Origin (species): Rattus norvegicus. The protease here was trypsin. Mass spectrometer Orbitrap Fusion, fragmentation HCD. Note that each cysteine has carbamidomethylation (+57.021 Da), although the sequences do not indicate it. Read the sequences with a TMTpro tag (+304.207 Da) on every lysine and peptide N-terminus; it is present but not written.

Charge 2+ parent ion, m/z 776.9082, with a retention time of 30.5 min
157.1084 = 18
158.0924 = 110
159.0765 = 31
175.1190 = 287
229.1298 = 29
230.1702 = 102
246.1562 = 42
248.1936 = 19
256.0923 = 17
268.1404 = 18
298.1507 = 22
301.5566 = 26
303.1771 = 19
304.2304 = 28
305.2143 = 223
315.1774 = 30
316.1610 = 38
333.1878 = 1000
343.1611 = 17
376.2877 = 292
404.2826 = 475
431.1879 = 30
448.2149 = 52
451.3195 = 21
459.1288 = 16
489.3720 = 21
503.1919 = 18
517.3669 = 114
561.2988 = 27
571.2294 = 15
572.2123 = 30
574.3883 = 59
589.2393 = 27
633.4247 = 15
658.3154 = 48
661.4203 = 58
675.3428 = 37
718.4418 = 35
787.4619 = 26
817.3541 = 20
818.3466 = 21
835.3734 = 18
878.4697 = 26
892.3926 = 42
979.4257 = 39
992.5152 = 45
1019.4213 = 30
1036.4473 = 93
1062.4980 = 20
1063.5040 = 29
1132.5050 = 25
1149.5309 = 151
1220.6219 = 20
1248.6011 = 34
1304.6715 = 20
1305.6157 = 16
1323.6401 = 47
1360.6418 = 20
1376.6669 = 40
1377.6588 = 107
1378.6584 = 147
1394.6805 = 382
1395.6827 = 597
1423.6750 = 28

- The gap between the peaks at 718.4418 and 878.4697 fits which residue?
  The interval measures 160.0279 and matches cysteine (C) with carbamidomethylation, residue mass 160.0306.

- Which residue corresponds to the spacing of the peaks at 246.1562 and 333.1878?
  The gap equals 87.0316 and corresponds to serine (S), which has a residue mass of 87.0320.

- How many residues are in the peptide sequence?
  12 amino acid residues.

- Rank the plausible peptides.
    VIGSGCNLDSAR [very high]

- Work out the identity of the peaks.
  157.1084 [y1-H2O] | 158.0924 [y1-NH3] | 159.0765 [int SA] | 175.1190 [y1] | 229.1298 [y2-NH3] | 246.1562 [y2] | 305.2143 [cleaved tag] | 315.1774 [y3-H2O] | 316.1610 [y3-NH3] | 333.1878 [y3] | 343.1611 [int NLD] | 376.2877 [a1] | 404.2826 [b1] | 431.1879 [y4-NH3] | 448.2149 [y4] | 489.3720 [a2] | 503.1919 [int CNLD] | 517.3669 [b2] | 561.2988 [y5] | 574.3883 [b3] | 633.4247 [a4] | 658.3154 [y6-NH3] | 661.4203 [b4] | 675.3428 [y6] | 718.4418 [b5] | 817.3541 [y7-H2O] | 818.3466 [y7-NH3] | 835.3734 [y7] | 878.4697 [b6] | 892.3926 [y8] | 979.4257 [y9] | 992.5152 [b7] | 1019.4213 [y10-NH3] | 1036.4473 [y10] | 1132.5050 [y11-NH3] | 1149.5309 [y11] | 1220.6219 [b9]

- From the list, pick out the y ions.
  y1, y2, y3, y4, y5, y6, y7, y8, y9, y10 and y11.

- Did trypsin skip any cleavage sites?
  No site was missed.

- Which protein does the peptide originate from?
  L-lactate dehydrogenase B chain (Ldhb, P42123), residues 159 to 170; it is shared, with other genes numbering 5.